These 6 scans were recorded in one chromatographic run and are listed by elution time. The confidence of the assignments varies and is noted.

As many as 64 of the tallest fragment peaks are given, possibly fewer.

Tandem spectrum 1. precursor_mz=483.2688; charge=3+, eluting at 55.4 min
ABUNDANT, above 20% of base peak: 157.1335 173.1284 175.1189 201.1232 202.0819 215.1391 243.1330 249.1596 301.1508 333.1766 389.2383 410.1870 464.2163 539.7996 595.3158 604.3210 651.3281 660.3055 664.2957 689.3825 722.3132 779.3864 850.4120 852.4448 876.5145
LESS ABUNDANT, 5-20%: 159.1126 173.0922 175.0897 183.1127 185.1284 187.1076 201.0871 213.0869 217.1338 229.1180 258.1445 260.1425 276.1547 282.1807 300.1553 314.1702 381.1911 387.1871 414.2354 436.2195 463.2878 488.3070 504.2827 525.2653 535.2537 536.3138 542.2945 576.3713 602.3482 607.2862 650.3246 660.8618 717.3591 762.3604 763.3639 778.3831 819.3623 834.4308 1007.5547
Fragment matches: nothing assigned
Proposed peptides: no confident match

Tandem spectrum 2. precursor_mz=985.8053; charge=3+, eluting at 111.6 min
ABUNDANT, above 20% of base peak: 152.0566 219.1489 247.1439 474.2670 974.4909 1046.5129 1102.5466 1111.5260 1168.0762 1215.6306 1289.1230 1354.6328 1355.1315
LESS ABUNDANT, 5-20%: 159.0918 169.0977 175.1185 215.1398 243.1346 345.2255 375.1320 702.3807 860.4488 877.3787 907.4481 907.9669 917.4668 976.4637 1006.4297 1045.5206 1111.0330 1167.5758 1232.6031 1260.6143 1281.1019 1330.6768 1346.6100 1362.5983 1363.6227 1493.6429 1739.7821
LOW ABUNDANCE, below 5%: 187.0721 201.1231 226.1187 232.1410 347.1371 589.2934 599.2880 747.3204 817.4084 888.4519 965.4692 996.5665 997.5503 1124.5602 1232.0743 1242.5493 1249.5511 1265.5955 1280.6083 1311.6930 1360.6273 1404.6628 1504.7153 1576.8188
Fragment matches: nothing assigned
Proposed peptides: unknown
Some peaks fit a peptide that may have been co-isolated: FVMGGELEYDRVNNDLGAGGGTLDEIGR [z=3] - y1 = 175.1185, y2 = 232.1410, b2 = 247.1439, y3 = 345.2255, y4 = 474.2670, y5 = 589.2934, y6 = 702.3807, y8 = 860.4488, y9 = 917.4668, y10 = 974.4909, y11 = 1045.5206, y12 = 1102.5466, y13 = 1215.6306

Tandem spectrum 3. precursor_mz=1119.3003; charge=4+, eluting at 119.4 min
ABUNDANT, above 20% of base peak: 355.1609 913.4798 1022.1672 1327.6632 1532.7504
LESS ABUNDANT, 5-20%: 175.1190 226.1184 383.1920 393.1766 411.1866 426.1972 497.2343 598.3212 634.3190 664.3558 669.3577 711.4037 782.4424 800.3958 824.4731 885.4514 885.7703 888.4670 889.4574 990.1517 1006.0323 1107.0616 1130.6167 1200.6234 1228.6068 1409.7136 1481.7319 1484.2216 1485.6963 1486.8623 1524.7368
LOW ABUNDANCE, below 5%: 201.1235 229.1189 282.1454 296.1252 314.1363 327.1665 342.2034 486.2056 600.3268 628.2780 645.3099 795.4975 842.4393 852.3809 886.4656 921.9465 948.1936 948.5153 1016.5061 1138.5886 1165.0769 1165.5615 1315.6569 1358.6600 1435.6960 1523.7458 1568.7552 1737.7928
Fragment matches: nothing assigned
Proposed peptides: unassigned

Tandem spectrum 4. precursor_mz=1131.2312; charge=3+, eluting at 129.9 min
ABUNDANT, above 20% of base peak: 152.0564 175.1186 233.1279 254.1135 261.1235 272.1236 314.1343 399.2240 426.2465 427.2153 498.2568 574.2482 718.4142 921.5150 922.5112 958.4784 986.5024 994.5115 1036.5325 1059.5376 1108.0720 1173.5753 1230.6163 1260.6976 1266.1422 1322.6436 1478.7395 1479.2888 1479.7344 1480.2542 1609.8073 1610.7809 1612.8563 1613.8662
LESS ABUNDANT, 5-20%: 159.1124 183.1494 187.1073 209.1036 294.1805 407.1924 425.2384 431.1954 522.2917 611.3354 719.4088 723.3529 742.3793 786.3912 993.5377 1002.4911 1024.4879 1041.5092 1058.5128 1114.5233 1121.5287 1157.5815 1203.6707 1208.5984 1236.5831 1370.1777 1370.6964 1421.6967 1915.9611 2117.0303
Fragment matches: nothing assigned
Proposed peptides: none found

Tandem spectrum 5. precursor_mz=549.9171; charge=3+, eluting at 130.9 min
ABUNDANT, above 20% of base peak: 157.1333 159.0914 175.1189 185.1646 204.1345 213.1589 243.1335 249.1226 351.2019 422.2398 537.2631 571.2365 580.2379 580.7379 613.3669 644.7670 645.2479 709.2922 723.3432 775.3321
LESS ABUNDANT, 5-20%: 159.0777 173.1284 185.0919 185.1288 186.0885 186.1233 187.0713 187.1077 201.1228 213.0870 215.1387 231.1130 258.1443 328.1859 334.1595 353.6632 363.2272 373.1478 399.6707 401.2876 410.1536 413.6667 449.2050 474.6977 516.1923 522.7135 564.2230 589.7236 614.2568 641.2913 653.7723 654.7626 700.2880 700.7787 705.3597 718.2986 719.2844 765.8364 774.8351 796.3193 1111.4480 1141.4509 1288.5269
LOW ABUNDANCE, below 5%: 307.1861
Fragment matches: nothing assigned
Proposed peptides: no peptide assigned

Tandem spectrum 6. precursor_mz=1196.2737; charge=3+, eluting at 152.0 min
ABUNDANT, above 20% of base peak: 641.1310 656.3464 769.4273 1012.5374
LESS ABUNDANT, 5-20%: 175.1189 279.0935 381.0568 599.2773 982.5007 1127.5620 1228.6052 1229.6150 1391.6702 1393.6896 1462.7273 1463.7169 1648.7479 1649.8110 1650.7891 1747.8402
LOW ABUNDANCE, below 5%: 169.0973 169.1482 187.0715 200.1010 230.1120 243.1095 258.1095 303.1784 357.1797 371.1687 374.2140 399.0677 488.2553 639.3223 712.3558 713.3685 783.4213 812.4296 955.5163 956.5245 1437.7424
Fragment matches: nothing assigned
Proposed peptides: none found
Some peaks fit a peptide that may have been co-isolated: GGQQEVLQAAIDKGDITIVGEAYTDGWLPANAQR [z=3] - y1 = 175.1189, b3 = 243.1095, y2 = 303.1784, b4 = 371.1687, y3 = 374.2140, y4 = 488.2553, b6 = 599.2773, y6 = 656.3464, y7 = 769.4273, y8 = 955.5163, b10 = 982.5007, y9 = 1012.5374, y10 = 1127.5620, y11 = 1228.6052, y12 = 1391.6702, y16 = 1747.8402

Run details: Species listed for the study: Alteromonas macleodii and Ruegeria pomeroyi DSS-3. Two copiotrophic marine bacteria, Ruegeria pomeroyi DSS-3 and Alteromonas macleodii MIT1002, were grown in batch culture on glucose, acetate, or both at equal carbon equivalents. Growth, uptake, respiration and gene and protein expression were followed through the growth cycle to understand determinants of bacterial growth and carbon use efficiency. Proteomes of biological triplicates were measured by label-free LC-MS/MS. Recorded for this sample: strain: DSS-3; material: cells; medium: glucose + acetate. Protease for the digest: trypsin. Data acquired on Orbitrap Fusion.